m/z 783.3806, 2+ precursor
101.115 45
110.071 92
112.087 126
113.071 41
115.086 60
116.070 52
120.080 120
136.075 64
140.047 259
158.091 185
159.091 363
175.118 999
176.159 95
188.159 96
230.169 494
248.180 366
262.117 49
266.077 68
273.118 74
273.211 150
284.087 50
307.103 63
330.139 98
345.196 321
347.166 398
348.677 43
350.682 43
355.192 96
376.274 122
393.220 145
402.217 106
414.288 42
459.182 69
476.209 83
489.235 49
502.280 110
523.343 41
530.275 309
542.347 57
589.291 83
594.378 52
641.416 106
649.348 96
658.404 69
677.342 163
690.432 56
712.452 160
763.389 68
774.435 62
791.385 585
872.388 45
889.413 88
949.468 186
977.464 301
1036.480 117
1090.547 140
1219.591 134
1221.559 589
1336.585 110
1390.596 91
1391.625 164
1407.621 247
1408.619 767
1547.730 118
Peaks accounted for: 175.118 (y1 +R), 347.166 (y3 +GD), 476.209 (y4 +E), 589.291 (y5 +L), 889.413 (y7 +NW), 1036.480 (y8 +F), 1221.559 (y10 +GQ), 345.196 (b1 +[TMT6plex]-D), 402.217 (b2 +G), 530.275 (b3 +Q), 677.342 (b4 +F), 791.385 (b5 +N), 977.464 (b6 +W), 1090.547 (b7 +L), 1219.591 (b8 +E), 1391.625 (b10 +GD), 158.091 (y1-NH3), 273.118 (y2-NH3), 330.139 (y3-NH3), 459.182 (y4-NH3), 872.388 (y7-NH3), 502.280 (a3), 649.348 (a4), 763.389 (a5), 949.468 (a6), 262.117 (internal FN), 112.087 (imm(R-NH3)), 120.080 (imm(F)), 159.091 (imm(W)), 230.169 (cleaved tag)
Candidate: [TMT6plex]-DGQFNWLEGDR, probability 99%
PTMs: a TMT 6/10/11-plex tag on the N-terminus | Chemical formula: C66[13C]4H101N18[15N]O22 | Calculated monoisotopic mass: 1564.7473 Da | Precursor mass error: -0.4 ppm | Backbone bonds with an ion: 9 of 10 | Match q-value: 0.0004 | Protein: FERM domain-containing protein (NEMVEDRAFT_v1g176215, A7T1E3) | Taxon: Nematostella vectensis | Order taken from the database: G9-D10

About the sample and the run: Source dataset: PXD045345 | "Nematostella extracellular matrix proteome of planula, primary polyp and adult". Sample source (organism): Nematostella vectensis. Experimental condition: material: decellularized mesoglea (extracellular matrix). Peptides were generated by digestion with trypsin. Acquisition was done on Q Exactive.